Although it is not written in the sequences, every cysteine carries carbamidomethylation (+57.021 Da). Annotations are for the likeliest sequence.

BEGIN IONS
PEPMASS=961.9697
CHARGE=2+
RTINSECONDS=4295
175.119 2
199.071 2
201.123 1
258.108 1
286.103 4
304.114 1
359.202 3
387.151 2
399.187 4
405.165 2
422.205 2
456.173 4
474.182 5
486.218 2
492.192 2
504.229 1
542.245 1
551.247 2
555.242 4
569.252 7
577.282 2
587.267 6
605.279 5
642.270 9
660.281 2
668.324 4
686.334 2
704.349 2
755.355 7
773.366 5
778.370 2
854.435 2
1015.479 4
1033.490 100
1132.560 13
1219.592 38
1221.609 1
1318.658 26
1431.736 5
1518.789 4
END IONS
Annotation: y1 (175.119) | int(SI) (201.123) | b3-H2O (258.108) | int(SSE-H2O) (286.103) | int(SSE) (304.114) | y3 (359.202) | b4-H2O (387.151) | b4 (405.165) | b5-H2O (474.182) | b5 (492.192) | a6 (577.282) | b6-H2O (587.267) | b6 (605.279) | b7-H2O (686.334) | b7 (704.349) | b8-H2O (773.366) | y8 (778.370) | y11-H2O (1015.479) | y11 (1033.490) | y12 (1132.560) | y13 (1219.592) | y14 (1318.658) | y15 (1431.736) | y16 (1518.789)
Peptide: TSSESIVSVPASSTSGSPSR (0.90)
Modifications: none | Monoisotopic mass: 1921.9229 Da | Matched intensity: 82% | Protein: Actin-binding LIM protein 2 (Ablim2, Q8BL65) | Position in protein: 278-297 | Precursor neutral mass: 1921.925 Da | Order not shown by the fragments: T1-E4, P10-S12, S13-S17, P18-S19

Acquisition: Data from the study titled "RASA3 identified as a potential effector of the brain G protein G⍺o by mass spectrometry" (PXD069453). Sample species: Mus musculus. Conditions of this sample: material: whole brain lysate immunoprecipitate; treatment: anti-Gαo IP, GDP; dose: 100 µM nucleotide; extract: gel plug in-gel tryptic digest. Cleaved with trypsin. MS/MS acquired on Q Exactive Plus.